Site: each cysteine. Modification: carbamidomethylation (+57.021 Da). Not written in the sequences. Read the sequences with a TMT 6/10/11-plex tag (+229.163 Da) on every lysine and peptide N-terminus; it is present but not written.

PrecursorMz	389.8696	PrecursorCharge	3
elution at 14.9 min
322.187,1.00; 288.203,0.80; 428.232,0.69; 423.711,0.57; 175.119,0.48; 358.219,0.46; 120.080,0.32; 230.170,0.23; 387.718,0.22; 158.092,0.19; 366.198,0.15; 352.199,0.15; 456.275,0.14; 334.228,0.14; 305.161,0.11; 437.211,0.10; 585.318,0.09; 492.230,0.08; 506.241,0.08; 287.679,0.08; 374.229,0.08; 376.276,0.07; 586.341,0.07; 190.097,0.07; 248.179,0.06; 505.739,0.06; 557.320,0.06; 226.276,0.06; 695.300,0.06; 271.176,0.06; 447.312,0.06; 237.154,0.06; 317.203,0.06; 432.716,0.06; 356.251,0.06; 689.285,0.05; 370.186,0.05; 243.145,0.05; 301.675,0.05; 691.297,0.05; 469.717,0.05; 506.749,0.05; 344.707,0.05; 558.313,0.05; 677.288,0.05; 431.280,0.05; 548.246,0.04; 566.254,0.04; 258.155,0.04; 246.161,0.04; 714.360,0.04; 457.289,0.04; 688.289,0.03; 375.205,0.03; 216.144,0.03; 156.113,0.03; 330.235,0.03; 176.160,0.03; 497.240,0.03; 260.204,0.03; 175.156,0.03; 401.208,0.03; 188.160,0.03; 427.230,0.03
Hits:
* SREEDFR, probability 0.99
Mods: only the fixed ones
Molecular formula: C46[13C]4H79N14[15N]O17
Mass error: -1.1 ppm
Intensity explained: 47%
Backbone bonds with an ion: 6 of 6
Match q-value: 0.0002
Protein: RNA-binding protein 12B (RBM12B, Q8IXT5)
Location: 798-804
Measured neutral mass: 1166.587 Da
Residues whose order the peaks leave open: none
Peaks accounted for:
322.187,1.00 y2; 288.203,0.80 none; 428.232,0.69 none; 423.711,0.57 b5++; 175.119,0.48 y1; 358.219,0.46 none; 120.080,0.32 F immonium; 230.170,0.23 intact tag; 387.718,0.22 none; 158.092,0.19 y1-NH3; 366.198,0.15 b4++; 352.199,0.15 none; 456.275,0.14 b2-NH3; 334.228,0.14 none; 305.161,0.11 y2-NH3; 437.211,0.10 y3; 585.318,0.09 b3-NH3; 492.230,0.08 none; 506.241,0.08 none; 287.679,0.08 none; 374.229,0.08 none; 376.276,0.07 none; 586.341,0.07 none; 190.097,0.07 none; 248.179,0.06 none; 505.739,0.06 none; 557.320,0.06 none; 226.276,0.06 none; 695.300,0.06 y5; 271.176,0.06 none; 447.312,0.06 none; 237.154,0.06 b2++; 317.203,0.06 b1; 432.716,0.06 none; 356.251,0.06 none; 689.285,0.05 none; 370.186,0.05 none; 243.145,0.05 none; 301.675,0.05 b3++; 691.297,0.05 none; 469.717,0.05 none; 506.749,0.05 none; 344.707,0.05 none; 558.313,0.05 none; 677.288,0.05 y5-H2O; 431.280,0.05 none; 548.246,0.04 y4-H2O; 566.254,0.04 y4; 258.155,0.04 none; 246.161,0.04 none; 714.360,0.04 b4-NH3; 457.289,0.04 none; 688.289,0.03 none; 375.205,0.03 none; 216.144,0.03 none; 156.113,0.03 none; 330.235,0.03 none; 176.160,0.03 none; 497.240,0.03 b6++; 260.204,0.03 none; 175.156,0.03 none; 401.208,0.03 none; 188.160,0.03 none; 427.230,0.03 none

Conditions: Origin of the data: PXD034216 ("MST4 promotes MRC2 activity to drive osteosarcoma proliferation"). Species sampled: Homo sapiens. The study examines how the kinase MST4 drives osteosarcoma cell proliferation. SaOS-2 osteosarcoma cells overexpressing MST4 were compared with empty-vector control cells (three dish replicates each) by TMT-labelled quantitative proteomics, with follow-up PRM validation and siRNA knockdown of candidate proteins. Conditions of this sample: strain: SaOS-2; material: osteosarcoma cells; tmt mix: MST4 overexpression and empty vector control, three replicates each. Enzyme: trypsin. Run on Orbitrap Fusion, fragmented with HCD.